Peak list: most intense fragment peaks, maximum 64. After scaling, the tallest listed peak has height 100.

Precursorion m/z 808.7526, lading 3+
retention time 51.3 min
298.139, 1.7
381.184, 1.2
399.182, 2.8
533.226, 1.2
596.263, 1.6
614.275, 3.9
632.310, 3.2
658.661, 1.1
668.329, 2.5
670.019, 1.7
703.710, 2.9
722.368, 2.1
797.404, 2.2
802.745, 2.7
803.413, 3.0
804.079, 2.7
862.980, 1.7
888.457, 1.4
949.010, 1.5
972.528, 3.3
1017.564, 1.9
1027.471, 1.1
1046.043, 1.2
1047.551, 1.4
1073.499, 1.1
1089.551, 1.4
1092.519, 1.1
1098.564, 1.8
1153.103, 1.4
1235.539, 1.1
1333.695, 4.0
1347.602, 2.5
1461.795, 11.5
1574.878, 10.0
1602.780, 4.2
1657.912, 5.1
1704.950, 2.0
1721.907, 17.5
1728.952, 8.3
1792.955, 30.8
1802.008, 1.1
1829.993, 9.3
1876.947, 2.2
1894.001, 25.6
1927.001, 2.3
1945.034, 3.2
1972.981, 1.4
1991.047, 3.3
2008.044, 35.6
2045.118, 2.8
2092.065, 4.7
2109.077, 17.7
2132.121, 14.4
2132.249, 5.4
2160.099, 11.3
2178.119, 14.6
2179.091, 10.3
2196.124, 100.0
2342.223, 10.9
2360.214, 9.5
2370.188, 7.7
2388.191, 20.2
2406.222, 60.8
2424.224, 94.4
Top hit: EVSTNTAM[Oxidation]IQTSKTEITELRR, probability 90%
PTMs: oxidation on M8; Formula: C99H174N30O38S; Monoisotopic mass: 2423.2326 Da; Cleavages seen: 9 of 20; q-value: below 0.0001; Protein match: Keratin, type I cytoskeletal 13 (KRT13, P13646); Protein positions: 306-326; Protein's organism: Homo sapiens; Stretches of unproven order: E1-V2, Q10-K13, T14-R21
Ion assignments: 2196.124 y19, 2424.224 prec, 2008.044 y17, 1792.955 y15, 1894.001 y16, 2109.077 y18, 1721.907 y14, 2178.119 y19-H2O, 2132.121 y19-CH4SO, 1461.795 y12, 2179.091 y19-NH3, 1574.878 y13, 1829.993 y16-CH4SO, 1728.952 y15-CH4SO, 1657.912 y14-CH4SO, 2092.065 y18-NH3, 614.275 b6-H2O, 399.182 b4-H2O, 802.745 prec-H2O+++, 1017.564 y8, 1098.564 y19++, 298.139 b3-H2O, 888.457 y15-NH3++, 1089.551 y19-H2O++, 1046.043 y18-H2O++, 1073.499 b10-H2O

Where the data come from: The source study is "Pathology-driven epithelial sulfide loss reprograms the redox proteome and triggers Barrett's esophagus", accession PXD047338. Sample organism: Homo sapiens. Experimental condition: material: esophageal biopsy. For digestion, trypsin was used. Spectra were acquired on timsTOF Pro 2.